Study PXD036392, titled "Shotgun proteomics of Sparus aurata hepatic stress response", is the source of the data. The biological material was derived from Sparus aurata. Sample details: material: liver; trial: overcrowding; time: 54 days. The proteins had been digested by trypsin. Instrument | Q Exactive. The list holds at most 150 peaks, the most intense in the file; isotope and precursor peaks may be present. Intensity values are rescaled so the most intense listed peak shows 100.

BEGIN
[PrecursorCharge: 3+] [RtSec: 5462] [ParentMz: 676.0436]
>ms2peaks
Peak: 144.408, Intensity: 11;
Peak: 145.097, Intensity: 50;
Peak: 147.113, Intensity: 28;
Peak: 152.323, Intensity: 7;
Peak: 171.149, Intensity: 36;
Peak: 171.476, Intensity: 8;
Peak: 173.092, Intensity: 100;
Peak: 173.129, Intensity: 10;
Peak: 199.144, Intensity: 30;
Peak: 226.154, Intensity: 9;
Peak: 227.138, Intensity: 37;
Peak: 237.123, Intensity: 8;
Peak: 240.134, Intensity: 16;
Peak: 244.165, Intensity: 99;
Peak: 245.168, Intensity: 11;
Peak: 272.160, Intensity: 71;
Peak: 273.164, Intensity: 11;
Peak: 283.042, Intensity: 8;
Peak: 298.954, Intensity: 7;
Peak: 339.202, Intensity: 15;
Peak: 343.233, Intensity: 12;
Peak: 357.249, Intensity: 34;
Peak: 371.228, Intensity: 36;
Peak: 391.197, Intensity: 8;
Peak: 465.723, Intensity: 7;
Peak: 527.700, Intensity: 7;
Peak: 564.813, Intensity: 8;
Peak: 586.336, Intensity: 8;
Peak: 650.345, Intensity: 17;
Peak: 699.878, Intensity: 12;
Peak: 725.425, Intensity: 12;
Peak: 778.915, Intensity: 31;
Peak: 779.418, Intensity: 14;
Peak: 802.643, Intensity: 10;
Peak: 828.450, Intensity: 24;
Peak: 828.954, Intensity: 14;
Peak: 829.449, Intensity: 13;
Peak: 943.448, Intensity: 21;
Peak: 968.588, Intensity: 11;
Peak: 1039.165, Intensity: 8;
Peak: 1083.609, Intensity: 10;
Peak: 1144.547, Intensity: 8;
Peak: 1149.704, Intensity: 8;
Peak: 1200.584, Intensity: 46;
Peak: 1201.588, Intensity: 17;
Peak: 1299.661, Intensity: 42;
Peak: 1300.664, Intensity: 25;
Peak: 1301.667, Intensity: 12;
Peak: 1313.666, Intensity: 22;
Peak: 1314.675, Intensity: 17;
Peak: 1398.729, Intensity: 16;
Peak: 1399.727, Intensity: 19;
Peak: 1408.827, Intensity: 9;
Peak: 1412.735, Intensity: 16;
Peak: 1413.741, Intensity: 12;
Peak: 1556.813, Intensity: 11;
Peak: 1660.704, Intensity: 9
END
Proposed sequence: TAVVVGTVTDDVRIQDLPK
Estimated probability: 99%
Modifications: none
Chemical formula: C88H152N24O30
Monoisotopic mass: 2025.1106 Da
Intensity explained: 61%
Bond coverage: 11 of 18
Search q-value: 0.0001
Protein match: Ribosomal protein L18 (RPL18, A0A671XAA5)
Protein positions: 118-136
Assignments:
m/z 145.097: a(2)
m/z 147.113: y(1)
m/z 171.149: int. VV-28
m/z 173.092: b(2)
m/z 199.144: int. VV
m/z 226.154: y(2)-18
m/z 227.138: y(2)-17
m/z 244.165: y(2)
m/z 245.168: y(2) iso1
m/z 272.160: b(3)
m/z 273.164: b(3) iso1
m/z 343.233: a(4)
m/z 357.249: y(3)
m/z 371.228: b(4)
m/z 650.345: y(11)^2+
m/z 699.878: y(12)^2+
m/z 778.915: y(14)^2+
m/z 779.418: y(14)^2+ iso1
m/z 828.450: y(15)^2+
m/z 828.954: y(15)^2+ iso1
m/z 829.449: y(15)^2+ iso2
m/z 968.588: y(8)
m/z 1083.609: y(9)
m/z 1556.813: y(14)